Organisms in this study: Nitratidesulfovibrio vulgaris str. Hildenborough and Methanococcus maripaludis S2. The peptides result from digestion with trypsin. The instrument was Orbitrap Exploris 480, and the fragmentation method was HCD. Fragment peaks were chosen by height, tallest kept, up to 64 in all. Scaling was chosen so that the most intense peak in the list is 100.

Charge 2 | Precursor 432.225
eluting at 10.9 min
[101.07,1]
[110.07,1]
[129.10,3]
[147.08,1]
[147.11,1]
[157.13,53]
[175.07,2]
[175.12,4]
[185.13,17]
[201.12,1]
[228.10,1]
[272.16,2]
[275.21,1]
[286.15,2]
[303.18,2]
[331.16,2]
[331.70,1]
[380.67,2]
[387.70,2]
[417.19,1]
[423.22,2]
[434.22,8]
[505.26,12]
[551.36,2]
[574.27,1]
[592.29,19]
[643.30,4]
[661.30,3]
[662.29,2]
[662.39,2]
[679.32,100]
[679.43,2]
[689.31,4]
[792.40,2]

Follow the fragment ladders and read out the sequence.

The neutral mass of the precursor (m/z 432.225, 2+) is 862.435 Da.

The y series is read from the C-terminus and starts from water plus a proton (19.018):
y1 175.12: +156.10 = R
y2 303.18: +128.06 = Q
y3 434.22: +131.04 = M
y4 505.26: +71.04 = A
y5 592.29: +87.03 = S
y6 679.32: +87.03 = S
y7 792.40: +113.08 = L/I
Interval from the last y ion to the full peptide (MH+): 71.04 = A

Reading the b ions from the N-terminus, with a proton (1.007) as the start:
b2 185.13: +184.12 = tentatively A + L/I, order unknown
b3 272.16: +87.03 = S

The peptide comes out as ALSSAMQR, calculated mass 862.433 Da. The ladders do not distinguish L from I.

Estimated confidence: very strong
Annotated peaks:
175.12 y1
303.18 y2
434.22 y3
505.26 y4
592.29 y5
679.32 y6
792.40 y7
185.13 b2
272.16 b3
286.15 y2-NH3
417.19 y3-NH3
574.27 y5-H2O
662.29 y6-NH3
331.16 y6-H2O++
387.70 y7-H2O++
157.13 a2
423.22 prec-H2O++
147.08 internal-SS-CO
175.07 internal-SS
201.12 internal-LS
101.07 imm(Q)